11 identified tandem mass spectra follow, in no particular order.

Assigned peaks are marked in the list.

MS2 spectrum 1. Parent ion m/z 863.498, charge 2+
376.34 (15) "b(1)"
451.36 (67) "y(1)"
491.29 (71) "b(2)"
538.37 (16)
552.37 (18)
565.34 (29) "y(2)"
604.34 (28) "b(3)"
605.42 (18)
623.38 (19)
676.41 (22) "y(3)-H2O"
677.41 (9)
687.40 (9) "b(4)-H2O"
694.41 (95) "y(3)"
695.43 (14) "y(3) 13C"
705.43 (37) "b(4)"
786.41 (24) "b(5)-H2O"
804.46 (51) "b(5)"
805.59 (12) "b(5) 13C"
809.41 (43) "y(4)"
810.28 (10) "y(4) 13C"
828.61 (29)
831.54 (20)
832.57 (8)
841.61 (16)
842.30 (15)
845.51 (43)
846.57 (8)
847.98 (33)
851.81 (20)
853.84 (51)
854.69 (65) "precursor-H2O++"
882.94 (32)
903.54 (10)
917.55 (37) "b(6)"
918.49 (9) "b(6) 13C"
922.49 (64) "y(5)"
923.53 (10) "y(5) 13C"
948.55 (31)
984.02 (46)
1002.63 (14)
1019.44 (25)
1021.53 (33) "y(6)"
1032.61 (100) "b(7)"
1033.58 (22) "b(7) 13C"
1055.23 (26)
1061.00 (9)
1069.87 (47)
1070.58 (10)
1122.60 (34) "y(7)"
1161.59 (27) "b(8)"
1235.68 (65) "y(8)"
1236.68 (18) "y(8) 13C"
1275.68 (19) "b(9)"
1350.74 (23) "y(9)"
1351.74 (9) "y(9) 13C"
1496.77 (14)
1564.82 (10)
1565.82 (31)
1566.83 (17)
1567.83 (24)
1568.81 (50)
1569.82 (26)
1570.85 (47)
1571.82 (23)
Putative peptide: (tmtpro)-ADLTVLDENK(tmtpro)
Certainty: 99%
Other possibilities: none

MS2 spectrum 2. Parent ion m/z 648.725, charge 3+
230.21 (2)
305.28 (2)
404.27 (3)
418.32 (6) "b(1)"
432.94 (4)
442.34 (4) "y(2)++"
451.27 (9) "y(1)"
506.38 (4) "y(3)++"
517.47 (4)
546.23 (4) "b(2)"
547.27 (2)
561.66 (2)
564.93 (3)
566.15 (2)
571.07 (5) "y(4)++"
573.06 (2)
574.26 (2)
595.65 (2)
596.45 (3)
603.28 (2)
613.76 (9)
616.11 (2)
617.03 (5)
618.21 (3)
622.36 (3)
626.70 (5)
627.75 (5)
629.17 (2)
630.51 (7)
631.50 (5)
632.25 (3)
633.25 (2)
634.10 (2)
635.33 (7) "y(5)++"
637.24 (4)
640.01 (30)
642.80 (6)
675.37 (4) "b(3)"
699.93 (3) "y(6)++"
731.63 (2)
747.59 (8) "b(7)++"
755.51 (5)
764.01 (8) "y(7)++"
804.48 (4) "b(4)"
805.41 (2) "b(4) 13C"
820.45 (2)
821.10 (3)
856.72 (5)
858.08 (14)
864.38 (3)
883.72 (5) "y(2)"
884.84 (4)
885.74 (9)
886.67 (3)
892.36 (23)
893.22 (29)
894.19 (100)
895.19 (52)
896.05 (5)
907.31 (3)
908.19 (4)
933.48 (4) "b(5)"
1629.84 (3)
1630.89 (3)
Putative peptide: (tmtpro)-LQEEEQK(tmtpro)K(tmtpro)
Certainty: 90%
Other possibilities: none

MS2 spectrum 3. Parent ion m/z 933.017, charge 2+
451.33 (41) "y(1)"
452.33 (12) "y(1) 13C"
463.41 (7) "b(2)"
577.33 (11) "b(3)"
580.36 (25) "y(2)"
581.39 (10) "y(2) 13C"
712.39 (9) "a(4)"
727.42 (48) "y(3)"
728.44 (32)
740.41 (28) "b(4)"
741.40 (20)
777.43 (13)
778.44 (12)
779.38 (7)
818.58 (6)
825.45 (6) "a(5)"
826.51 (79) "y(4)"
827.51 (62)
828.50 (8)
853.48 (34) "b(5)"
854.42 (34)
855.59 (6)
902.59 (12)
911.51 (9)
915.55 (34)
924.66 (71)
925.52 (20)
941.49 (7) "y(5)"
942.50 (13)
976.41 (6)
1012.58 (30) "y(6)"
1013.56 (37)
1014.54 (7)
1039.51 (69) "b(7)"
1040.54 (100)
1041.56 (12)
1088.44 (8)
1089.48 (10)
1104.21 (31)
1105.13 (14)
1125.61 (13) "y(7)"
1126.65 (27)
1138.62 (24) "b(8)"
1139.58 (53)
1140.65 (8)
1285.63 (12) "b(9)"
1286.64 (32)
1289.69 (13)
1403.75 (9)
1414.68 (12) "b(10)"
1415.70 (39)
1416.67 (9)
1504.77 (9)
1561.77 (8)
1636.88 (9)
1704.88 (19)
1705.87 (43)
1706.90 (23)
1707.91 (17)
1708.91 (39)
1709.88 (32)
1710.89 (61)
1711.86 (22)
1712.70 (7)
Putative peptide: (tmtpro)-GTNYLADVFEK(tmtpro)
Certainty: 99%
Other possibilities: none

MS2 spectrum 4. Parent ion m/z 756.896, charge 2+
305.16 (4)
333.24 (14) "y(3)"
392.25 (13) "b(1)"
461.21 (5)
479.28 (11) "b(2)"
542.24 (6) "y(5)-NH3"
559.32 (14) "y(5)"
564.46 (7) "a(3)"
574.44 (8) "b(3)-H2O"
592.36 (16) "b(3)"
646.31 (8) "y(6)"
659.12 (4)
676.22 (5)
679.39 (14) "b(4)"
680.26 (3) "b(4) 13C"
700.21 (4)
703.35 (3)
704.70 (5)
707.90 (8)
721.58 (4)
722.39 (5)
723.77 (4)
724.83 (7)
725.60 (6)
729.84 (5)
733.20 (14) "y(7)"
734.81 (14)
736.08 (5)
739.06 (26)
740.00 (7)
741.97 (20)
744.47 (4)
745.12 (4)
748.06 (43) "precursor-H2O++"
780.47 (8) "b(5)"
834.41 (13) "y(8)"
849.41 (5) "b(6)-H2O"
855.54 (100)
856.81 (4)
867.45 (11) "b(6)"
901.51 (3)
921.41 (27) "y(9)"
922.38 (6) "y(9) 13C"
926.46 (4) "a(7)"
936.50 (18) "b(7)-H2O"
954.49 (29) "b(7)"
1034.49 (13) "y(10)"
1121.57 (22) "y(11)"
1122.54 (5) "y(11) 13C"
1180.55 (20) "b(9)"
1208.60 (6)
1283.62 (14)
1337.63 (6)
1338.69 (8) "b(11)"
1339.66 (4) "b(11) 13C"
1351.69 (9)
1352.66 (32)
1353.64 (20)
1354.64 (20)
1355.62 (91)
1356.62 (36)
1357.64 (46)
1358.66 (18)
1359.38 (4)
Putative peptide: (tmtpro)-SSLSTSSPESAR
Certainty: 99%
Other possibilities: none

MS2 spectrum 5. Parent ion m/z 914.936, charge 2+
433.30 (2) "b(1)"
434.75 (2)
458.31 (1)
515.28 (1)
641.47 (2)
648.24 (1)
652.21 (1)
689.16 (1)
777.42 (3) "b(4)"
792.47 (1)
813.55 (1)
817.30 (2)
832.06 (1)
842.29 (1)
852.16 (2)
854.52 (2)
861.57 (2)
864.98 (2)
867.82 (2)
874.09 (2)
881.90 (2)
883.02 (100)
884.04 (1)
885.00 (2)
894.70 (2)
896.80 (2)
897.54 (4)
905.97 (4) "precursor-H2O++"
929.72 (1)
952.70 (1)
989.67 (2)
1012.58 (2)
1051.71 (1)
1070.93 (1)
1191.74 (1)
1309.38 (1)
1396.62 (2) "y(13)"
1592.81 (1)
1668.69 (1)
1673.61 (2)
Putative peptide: (tmtpro)-QSQEEM(ox)SSSGPSVR
Certainty: 90%
Other possibilities: none

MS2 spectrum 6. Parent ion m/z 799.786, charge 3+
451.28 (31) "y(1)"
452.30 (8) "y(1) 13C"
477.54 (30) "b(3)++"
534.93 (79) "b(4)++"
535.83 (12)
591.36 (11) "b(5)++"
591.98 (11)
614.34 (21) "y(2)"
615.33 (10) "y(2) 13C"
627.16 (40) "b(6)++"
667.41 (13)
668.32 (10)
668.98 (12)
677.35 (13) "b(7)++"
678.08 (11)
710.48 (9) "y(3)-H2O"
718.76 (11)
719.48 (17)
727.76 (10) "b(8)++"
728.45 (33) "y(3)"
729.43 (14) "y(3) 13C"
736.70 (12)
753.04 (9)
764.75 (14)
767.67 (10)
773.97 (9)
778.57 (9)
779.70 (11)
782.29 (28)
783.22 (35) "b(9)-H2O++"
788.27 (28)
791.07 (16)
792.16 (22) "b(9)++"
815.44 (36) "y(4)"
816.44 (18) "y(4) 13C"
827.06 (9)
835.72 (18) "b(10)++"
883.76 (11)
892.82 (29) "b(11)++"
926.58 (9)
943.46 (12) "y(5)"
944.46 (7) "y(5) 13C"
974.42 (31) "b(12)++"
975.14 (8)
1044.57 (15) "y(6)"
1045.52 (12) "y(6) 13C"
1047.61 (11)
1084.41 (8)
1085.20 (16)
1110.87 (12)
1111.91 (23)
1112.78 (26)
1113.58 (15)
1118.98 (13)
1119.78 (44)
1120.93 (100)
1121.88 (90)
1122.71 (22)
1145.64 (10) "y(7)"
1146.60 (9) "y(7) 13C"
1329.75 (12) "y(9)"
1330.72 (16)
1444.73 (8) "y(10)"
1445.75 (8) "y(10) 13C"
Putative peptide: (tmtpro)-TK(tmtpro)DDLATTQSNYK(tmtpro)
Certainty: 99%
Other possibilities: none

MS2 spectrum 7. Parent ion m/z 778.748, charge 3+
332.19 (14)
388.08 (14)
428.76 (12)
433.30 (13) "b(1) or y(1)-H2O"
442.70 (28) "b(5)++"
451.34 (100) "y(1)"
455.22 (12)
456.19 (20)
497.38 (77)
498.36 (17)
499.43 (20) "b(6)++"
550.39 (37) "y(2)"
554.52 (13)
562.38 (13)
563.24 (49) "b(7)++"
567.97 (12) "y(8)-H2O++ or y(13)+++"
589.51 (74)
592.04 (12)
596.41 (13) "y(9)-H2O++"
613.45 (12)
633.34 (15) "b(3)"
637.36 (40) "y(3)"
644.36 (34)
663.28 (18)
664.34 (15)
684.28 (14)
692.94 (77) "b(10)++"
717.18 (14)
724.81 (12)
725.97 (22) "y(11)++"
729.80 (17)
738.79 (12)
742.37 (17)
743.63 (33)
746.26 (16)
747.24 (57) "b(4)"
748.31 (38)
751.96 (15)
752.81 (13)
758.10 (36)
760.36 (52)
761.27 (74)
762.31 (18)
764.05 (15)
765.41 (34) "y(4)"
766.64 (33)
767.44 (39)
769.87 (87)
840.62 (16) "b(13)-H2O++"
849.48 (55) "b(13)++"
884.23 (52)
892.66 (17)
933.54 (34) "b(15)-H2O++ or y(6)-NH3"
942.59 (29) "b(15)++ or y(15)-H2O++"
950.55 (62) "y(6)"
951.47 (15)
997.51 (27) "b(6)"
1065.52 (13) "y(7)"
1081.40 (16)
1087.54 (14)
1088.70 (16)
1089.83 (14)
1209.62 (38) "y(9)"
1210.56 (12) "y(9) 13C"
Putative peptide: (tmtpro)-QEANHLQGSDGQQSVK(tmtpro)
Certainty: 99%
Other possibilities: none

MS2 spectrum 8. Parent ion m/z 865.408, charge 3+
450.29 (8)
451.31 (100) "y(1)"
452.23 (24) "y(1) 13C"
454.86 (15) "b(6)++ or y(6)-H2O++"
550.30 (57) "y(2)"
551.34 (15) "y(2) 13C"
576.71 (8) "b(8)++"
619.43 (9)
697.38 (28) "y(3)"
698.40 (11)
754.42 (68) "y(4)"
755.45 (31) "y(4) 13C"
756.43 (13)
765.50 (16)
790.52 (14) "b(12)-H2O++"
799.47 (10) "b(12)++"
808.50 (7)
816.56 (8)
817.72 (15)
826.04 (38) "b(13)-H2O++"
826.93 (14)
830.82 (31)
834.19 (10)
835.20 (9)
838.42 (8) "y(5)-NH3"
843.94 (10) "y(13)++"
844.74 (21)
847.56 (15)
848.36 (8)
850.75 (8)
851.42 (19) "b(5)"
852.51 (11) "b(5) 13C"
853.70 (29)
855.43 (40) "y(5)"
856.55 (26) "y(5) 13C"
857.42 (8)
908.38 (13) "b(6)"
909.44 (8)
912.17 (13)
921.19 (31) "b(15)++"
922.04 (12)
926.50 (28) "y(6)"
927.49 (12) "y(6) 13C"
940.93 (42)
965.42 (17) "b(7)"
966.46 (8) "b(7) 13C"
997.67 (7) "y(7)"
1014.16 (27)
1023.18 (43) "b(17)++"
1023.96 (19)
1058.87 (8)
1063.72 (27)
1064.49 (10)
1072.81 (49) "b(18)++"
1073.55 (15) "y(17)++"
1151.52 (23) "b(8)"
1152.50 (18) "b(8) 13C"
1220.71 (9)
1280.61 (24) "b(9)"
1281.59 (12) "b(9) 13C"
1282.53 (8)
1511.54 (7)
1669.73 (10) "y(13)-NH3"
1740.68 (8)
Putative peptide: (tmtpro)-GSNC(cam)QGGWEDDSAATGM(ox)VK(tmtpro)
Certainty: 99%
Other possibilities: none

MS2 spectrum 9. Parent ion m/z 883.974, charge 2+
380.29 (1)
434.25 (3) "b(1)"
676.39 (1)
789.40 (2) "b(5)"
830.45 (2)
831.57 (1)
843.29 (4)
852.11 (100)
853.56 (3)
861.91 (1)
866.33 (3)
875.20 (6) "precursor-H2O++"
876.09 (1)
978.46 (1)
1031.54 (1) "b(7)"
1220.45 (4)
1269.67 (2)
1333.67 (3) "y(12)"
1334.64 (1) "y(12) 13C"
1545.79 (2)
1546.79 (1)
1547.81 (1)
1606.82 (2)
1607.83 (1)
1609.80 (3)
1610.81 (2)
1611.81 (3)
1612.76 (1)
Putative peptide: (tmtpro)-EAGNINQSLM(ox)TLR
Certainty: 90%
Other possibilities: none

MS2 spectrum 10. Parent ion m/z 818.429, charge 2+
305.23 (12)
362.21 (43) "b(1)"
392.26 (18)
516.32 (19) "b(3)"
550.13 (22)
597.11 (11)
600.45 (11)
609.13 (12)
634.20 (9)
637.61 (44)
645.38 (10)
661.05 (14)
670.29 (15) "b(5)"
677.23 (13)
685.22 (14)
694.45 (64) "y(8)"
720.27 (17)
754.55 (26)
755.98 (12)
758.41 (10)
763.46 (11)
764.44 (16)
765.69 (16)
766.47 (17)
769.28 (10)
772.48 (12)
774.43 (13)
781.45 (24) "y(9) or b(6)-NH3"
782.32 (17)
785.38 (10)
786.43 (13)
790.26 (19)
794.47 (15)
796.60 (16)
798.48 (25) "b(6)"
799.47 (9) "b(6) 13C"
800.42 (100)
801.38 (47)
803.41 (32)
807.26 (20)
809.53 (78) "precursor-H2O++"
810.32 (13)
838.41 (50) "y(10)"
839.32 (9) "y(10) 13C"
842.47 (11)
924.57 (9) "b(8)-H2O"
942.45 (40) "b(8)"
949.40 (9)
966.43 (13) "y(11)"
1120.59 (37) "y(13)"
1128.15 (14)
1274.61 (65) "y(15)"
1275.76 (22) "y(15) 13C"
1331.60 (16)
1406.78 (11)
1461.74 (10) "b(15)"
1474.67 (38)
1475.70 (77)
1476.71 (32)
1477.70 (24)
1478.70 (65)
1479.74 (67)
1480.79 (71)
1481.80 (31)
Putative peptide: (tmtpro)-GPGPGQGSPGGGPGPR
Certainty: 99%
Other possibilities: none

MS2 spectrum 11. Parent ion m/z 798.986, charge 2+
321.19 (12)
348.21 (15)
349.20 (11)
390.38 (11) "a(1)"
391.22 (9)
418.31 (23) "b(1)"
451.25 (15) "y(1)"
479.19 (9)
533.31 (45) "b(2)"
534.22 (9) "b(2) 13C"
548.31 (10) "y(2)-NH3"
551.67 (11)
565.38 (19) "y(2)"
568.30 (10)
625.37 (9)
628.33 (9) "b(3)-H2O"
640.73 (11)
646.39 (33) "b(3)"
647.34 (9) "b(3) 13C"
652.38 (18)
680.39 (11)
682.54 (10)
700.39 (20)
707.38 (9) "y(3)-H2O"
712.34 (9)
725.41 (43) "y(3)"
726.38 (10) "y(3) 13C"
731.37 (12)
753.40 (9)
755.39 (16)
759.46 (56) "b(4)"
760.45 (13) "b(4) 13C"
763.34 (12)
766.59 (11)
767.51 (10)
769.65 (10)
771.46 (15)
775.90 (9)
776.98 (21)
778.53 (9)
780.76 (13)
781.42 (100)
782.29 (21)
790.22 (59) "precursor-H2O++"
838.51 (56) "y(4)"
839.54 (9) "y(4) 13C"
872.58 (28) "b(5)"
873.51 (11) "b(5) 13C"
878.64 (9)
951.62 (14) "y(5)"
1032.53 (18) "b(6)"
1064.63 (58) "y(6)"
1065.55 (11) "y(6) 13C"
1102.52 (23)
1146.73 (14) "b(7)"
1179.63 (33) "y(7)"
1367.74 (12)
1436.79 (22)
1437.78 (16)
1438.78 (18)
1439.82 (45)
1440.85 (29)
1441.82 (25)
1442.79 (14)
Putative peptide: (tmtpro)-LDLILC(cam)NK(tmtpro)
Certainty: 99%
Other possibilities: none

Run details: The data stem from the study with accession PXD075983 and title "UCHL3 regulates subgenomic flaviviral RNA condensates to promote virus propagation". Sampled organism(s): Homo sapiens. The study asks which host proteins associate with Zika virus subgenomic flaviviral RNA (sfRNA) during infection. HEK293 cells expressing a BoxB-tagged sfRNA or a control RNA motif together with the BASU biotin ligase were infected with Zika virus or mock-infected, and biotinylated proteins were captured on streptavidin and quantified by isobaric-labelled LC-MS/MS. Biotin-labelled proteins captured on streptavidin magnetic beads, eluted by boiling, digested, TMT labelled, peptides fractionated; LC-MS/MS on Q Exactive Orbitrap. Recorded for this sample: strain: HEK293; material: streptavidin pulldown of cell lysate; extract: biotinylated proteins (BASU proximity labelling, streptavidin enrichment); mixed conditions: ZIKV sfRNA-BoxB or control RNA motif, Zika virus or mock infection. Peptides were generated by digestion with trypsin. Fragmentation by CID; spectra measured on Q Exactive HF. The fragment scans are low resolution (about ±0.5 m/z).